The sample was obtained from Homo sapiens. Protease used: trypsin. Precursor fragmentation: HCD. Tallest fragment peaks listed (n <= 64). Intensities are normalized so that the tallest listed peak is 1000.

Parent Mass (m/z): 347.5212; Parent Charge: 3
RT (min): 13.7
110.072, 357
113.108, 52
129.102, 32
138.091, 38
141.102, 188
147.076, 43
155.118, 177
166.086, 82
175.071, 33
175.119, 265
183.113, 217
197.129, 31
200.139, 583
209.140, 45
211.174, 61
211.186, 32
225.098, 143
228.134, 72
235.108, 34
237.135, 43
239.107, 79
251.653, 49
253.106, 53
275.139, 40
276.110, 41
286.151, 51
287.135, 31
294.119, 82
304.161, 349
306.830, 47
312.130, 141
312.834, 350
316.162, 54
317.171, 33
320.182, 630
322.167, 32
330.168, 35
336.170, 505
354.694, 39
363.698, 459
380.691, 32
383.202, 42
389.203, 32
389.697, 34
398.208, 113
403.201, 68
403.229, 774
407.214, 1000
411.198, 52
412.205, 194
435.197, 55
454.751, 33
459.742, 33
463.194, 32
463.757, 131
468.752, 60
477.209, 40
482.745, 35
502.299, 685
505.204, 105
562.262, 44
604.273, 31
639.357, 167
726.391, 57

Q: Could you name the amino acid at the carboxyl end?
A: The residue is arginine (R).

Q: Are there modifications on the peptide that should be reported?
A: Nope.

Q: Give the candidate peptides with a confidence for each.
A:
#1 NLSSHVVER | 99%

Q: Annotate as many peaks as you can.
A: y1 (175.119); y2 (304.161); y3 (403.229); y4 (502.299); y4++ (251.653); y5 (639.357); y5++ (320.182); y6 (726.391); y6++ (363.698); y7++ (407.214); y8++ (463.757); b2 (228.134); y2-H2O (286.151); y2-NH3 (287.135); y6-H2O++ (354.694); y7-H2O++ (398.208); y8-H2O++ (454.751); a2 (200.139); SS-CO internal (147.076); SS internal (175.071); HV-CO internal (209.140); SH internal (225.098); HV internal (237.135); SSH-H2O internal (294.119); SSH internal (312.130); SSHV internal (411.198); immonium H (110.072)

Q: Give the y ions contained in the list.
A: y1, y2, y3, y4, y5, y6, y7 and y8.

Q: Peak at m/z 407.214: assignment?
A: The ion y7++ gives the peak at m/z 407.214; it corresponds to the last 7 residues (SSHVVER), charge 2+.

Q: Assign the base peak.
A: m/z: 407.214 | Ion: y7++ | Description: the last 7 residues (SSHVVER), charge 2+

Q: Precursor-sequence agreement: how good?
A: That is an error of +0.7 ppm, since the calculated m/z is 347.5210.